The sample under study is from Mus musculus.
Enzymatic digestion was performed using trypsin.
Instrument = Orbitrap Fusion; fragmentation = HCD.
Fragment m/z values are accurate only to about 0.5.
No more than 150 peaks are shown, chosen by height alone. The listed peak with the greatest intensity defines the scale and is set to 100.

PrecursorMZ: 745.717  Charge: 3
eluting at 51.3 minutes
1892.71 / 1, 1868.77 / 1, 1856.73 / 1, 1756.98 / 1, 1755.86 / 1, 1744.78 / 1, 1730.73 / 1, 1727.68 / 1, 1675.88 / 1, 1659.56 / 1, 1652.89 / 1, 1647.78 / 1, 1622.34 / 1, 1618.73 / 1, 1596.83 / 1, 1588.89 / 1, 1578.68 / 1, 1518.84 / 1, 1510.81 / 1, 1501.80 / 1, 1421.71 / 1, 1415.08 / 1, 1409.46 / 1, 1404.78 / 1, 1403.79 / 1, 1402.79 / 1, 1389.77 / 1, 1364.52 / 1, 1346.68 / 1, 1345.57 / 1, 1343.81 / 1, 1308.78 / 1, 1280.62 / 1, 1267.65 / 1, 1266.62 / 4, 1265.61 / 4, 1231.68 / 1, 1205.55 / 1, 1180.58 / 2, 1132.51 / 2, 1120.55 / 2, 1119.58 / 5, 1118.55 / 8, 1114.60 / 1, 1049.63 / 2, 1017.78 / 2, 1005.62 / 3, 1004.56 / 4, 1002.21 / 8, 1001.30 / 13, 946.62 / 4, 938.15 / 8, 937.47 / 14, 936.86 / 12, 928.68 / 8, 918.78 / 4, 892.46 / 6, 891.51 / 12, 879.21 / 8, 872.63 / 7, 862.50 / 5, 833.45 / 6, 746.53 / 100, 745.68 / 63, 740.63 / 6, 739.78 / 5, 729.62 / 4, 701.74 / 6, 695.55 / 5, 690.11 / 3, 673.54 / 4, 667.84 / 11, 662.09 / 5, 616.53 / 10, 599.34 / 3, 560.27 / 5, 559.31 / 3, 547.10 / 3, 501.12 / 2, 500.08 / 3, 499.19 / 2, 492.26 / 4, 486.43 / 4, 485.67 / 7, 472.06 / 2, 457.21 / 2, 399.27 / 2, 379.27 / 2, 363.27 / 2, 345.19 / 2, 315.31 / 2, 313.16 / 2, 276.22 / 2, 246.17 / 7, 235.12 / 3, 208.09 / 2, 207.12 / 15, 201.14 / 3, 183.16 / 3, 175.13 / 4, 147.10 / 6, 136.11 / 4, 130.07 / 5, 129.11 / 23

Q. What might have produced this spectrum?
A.
* SFKEEIVHFNISEDNTVVK, firm, 99%

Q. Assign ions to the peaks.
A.
| m/z | ion |
|---|---|
| 129.11 | y(1)-H2O |
| 147.10 | y(1) |
| 207.12 | a(2) |
| 235.12 | b(2) |
| 246.17 | y(2) |
| 363.27 | b(3) |
| 485.67 | b(8)++ |
| 492.26 | b(4) |
| 616.53 | b(10)++ |
| 667.84 | y(17)+++ |
| 701.74 | y(12)++ |
| 739.78 | precursor-H2O+++ |
| 833.45 | b(7) |
| 872.63 | y(15)++ |
| 891.51 | y(8) |
| 892.46 | y(8) M+1 |
| 937.47 | y(16)++ |
| 1001.30 | y(17)++ |
| 1004.56 | y(9) |
| 1005.62 | y(9) M+1 |
| 1118.55 | y(10) |
| 1119.58 | y(10) M+1 |
| 1231.68 | b(10) |
| 1265.61 | y(11) |
| 1402.79 | y(12) |
| 1403.79 | y(12) M+1 |
| 1501.80 | y(13) |
| 1675.88 | b(14) |

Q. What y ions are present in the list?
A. y1, y2, y8, y9, y10, y11, y12, y13, y15, y16 and y17.